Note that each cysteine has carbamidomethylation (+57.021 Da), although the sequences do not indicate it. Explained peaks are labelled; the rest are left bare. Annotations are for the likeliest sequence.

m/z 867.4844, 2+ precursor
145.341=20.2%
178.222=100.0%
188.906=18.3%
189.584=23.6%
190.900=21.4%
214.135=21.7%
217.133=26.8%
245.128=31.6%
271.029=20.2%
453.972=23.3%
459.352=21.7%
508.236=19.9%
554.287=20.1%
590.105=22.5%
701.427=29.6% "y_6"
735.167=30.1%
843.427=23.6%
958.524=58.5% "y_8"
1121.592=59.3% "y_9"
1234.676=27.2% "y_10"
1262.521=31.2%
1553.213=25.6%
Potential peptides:
1) AAPFLIYQESNVIIR 90%
Modifications: none | Monoisotopic mass: 1732.9512 Da | Precursor mass error: +1.8 ppm | Share of listed intensity explained: 26% | Bond coverage: 4 of 14 | Neutral mass: 1732.954 Da | Order not fixed by the main ion series: A1-L5, Q8-E9, S10-R15

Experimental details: Protease used: trypsin. How were the spectra acquired? On Orbitrap Fusion Lumos, using HCD.